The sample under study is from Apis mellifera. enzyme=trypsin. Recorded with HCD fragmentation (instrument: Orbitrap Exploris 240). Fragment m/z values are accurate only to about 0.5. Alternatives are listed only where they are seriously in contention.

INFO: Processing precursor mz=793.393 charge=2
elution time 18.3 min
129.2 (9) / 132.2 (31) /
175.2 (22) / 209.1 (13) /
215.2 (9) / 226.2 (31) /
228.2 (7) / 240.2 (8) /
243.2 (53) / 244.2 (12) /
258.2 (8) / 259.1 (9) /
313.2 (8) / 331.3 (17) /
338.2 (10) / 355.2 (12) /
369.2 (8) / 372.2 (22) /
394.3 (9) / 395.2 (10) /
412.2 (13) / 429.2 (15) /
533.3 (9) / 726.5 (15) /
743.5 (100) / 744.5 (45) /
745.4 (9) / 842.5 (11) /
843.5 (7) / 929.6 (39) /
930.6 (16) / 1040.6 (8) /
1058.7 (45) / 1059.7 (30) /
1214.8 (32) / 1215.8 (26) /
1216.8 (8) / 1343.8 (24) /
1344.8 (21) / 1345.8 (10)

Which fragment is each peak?
ion	m/z
y1	175.2
y4	533.3
y6	743.5
y7	842.5
y8	929.6
y9	1058.7
y11	1214.8
y12	1343.8
b2	243.2
b3	372.2
b4	429.2
b8	843.5
y9-18	1040.6
b2-17	226.2
b3-17	355.2
b4-17	412.2
a2	215.2
b7-18 or y6-17	726.5
y8 13C	930.6
y9 13C	1059.7
y11 13C	1215.8
y12 13C	1344.8

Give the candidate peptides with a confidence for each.
NQEGVESVPLTQER
P(correct): 99%